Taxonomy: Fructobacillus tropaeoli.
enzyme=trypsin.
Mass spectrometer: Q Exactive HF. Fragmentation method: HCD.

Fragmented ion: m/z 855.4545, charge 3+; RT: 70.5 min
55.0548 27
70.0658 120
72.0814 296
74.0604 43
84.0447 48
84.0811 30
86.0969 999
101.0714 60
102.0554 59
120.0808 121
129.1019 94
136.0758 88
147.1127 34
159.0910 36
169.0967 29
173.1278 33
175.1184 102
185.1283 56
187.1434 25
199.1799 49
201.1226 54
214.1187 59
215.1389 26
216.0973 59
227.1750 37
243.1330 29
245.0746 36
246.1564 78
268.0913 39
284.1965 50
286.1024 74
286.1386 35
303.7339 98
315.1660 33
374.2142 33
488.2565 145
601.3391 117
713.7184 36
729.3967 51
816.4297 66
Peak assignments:
immonium V	72.0814
immonium T	74.0604
immonium E-H2O	84.0447
immonium K-NH3	84.0811
immonium L/I	86.0969
immonium Q	101.0714
immonium E	102.0554
immonium F	120.0808
int(LS-CO)	173.1278
y1	175.1184
int(LL-CO)	199.1799
int(LS)	201.1226
b2	214.1187
int(EL-CO)	215.1389
int(NT)	216.0973
int(LL)	227.1750
int(EL)	243.1330
int(DE)	245.0746
y2	246.1564
b3	315.1660
y3	374.2142
y4	488.2565
y5	601.3391
y6	729.3967
y7	816.4297
Assignment: VNTGFLKEEFDELLLSQINQAR (90%)
Explained intensity: 76% | From protein: DUF2508 family protein (FTRO_0070830, A0A3F3HGC7) | Measured neutral mass: 2563.342 Da